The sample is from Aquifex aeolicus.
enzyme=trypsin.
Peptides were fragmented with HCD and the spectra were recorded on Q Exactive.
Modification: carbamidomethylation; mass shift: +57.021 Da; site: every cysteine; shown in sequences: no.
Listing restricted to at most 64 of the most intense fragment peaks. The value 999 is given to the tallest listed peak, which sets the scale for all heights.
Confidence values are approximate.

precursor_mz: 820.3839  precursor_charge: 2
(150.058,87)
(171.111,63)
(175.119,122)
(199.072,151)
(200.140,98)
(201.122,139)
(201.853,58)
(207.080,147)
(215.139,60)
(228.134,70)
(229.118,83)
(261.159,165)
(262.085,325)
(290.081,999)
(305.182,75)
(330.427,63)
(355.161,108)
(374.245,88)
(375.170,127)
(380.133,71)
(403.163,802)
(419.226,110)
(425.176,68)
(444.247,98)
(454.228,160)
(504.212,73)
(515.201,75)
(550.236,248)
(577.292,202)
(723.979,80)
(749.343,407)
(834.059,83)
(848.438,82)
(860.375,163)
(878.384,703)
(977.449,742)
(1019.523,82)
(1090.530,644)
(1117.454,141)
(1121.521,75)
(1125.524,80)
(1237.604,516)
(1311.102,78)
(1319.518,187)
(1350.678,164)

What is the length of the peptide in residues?
The peptide has 16 residues.

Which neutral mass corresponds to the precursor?
From (m/z − 1.00728) × 2 we get 1638.753 Da.

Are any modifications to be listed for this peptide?
Nope.

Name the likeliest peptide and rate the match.
1. CEIFLVEGDSAGGSAK - near certain

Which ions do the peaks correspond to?
ion	m/z
y3	305.18
y5	419.23
y7	577.29
y9	749.34
y9²⁺	375.17
y10	878.38
y11	977.45
y12	1090.53
y13	1237.60
y14	1350.68
b2	290.08
b3	403.16
b4	550.24
y2-H2O	200.14
y2-NH3	201.12
y10-H2O	860.38
a2	262.09
internal-VE	229.12
internal-IF	261.16
internal-IFL	374.25

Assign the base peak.
m/z 290.081: b2, the first 2 residues (CE), charge 1+.